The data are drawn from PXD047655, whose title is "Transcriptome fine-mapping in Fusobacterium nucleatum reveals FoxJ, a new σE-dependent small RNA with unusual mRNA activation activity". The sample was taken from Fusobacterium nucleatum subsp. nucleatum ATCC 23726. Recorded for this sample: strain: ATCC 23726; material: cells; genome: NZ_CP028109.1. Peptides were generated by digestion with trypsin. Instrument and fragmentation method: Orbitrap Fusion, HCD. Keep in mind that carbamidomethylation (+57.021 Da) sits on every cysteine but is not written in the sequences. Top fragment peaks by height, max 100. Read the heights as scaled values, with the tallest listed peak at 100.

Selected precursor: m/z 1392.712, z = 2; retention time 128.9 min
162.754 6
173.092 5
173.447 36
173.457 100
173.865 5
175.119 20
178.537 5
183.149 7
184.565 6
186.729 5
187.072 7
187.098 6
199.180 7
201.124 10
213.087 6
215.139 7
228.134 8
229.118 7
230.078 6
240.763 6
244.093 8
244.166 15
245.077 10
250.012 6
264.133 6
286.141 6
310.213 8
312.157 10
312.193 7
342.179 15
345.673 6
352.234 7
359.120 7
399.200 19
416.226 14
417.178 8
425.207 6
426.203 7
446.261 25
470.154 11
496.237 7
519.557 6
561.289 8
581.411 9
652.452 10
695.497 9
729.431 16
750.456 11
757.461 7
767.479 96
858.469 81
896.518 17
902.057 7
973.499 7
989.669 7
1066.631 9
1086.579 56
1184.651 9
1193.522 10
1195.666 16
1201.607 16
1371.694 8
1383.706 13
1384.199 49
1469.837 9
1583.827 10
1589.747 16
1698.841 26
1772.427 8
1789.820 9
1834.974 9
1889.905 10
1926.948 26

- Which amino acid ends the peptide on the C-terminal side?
  Arginine (R)

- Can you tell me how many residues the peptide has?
  It has 25 residues.

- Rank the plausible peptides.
  RLVLVADEVAEMQEDLDELSIGPSR, probability 99%

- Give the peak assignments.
  y1 175.12, int(AD) 187.07, int(LS) 201.12, int(EV) 229.12, int(DE) 245.08, int(VAD) 286.14, y3-NH3 342.18, b3-NH3 352.23, y4-NH3 399.20, y4 416.23, b5 581.41, b6 652.45, y7 729.43, b7-NH3 750.46, b7 767.48, y8 858.47, b8 896.52, y9 973.50, b10 1066.63, y10 1086.58, b11 1195.67, y11 1201.61, parent-H2O^2+ 1383.71, parent-NH3^2+ 1384.20, y14 1589.75, b15 1698.84, y16 1789.82, b17 1926.95

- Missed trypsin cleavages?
  1, namely after R1.

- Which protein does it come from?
  Glycine--tRNA ligase beta subunit (glyS, D5RE08), residues 50 to 74.

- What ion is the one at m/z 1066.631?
  The peak at m/z 1066.631 comes from b10, that is, the first 10 residues (RLVLVADEVA), charge 1+.

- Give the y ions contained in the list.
  y1, y4, y7, y8, y9, y10, y11, y14 and y16.